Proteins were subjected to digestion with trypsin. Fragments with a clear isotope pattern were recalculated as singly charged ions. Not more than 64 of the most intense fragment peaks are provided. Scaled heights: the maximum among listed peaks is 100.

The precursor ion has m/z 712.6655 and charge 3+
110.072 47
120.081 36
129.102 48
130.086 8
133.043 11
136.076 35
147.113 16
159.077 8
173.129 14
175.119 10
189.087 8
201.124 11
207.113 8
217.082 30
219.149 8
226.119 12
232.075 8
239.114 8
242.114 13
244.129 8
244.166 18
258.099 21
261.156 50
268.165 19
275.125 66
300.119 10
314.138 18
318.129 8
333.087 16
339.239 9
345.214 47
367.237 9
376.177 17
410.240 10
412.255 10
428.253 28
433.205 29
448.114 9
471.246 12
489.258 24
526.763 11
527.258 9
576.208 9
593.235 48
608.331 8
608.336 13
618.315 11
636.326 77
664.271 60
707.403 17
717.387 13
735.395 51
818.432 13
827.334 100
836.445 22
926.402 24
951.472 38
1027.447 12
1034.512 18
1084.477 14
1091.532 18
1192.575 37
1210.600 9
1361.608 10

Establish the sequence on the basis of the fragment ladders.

Charge 3+ and m/z 712.6655 put the neutral mass of the precursor at 2134.975 Da.

y series (read from the C-terminus; start 19.018, water plus a proton):
y1 147.113: +128.095 = K
y2 261.156: +114.043 = N
y4 433.205: +172.049 = a gap that fits D + G (order open)
y5 593.235: +160.030 = C(+57.02)
y6 664.271: +71.036 = A
y7 827.334: +163.063 = Y
y8 926.402: +99.068 = V
y9 1027.447: +101.045 = T
y10 1084.477: +57.030 = G
From the last y ion to the whole peptide (MH+): 1051.50 = a gap of unknown composition

b ions, from the N-terminus, starting at a proton (1.007):
b2 275.125: +274.118 = a mass that would fit H + H
b3 376.177: +101.052 = T
b4 489.258: +113.081 = L/I
b5 636.326: +147.068 = F
b6 735.395: +99.069 = V
b7 836.445: +101.050 = T
b8 951.472: +115.027 = D
b ion 1210.600: +259.128 = a gap that fits K + M (order open)

The complement of y 1084.477 lies 101.04 from b 951.472: T

Together the steps give (274.118 Da)TLFVTDTGTVYAC(cam)(172.049 Da)NK, with each open stretch written as its mass. Any L could be I.

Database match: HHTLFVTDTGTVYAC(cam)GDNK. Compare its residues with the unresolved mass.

274.118 Da is HH, whose residues add up to 274.118.
172.049 Da is GD, whose residues add up to 172.048.
Whole peptide: calculated 2134.974 Da, measured 2134.975.

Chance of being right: 99%
What each peak is: y7 827.334 | b5 636.326 | b2 275.125 | y6 664.271 | b6 735.395 | y2 261.156 | y5 593.235 | y1-H2O 129.102 | Imm-H 110.072 | b8 951.472 | b11-H2O 1192.575 | Imm-F 120.081 | Imm-Y 136.076 | TD internal 217.082 | y4 433.205 | b4 489.258 | y8 926.402 | b7 836.445 | b10-H2O 1091.532 | b9-H2O 1034.512 | b3 376.177 | a6 707.403 | y1 147.113 | C(cam)GD internal 333.087 | VT-CO internal 173.129 | y10 1084.477 | b6-H2O 717.387 | b7-H2O 818.432 | b4-H2O 471.246 | y9 1027.447 | VT internal 201.124 | b5-H2O 618.315 | Imm-C(cam) 133.043 | b9(2+) 526.763 | TDT-H2O internal 300.119 | b9(2+) isotope 527.258 | b11 1210.600 | y5-NH3 576.208 | TDT internal 318.129 | y1-NH3 130.086 | TG internal 159.077 | TD-CO internal 189.087 | y2-NH3 244.129 | AC(cam) internal 232.075 | HT internal 239.114 | a5 608.331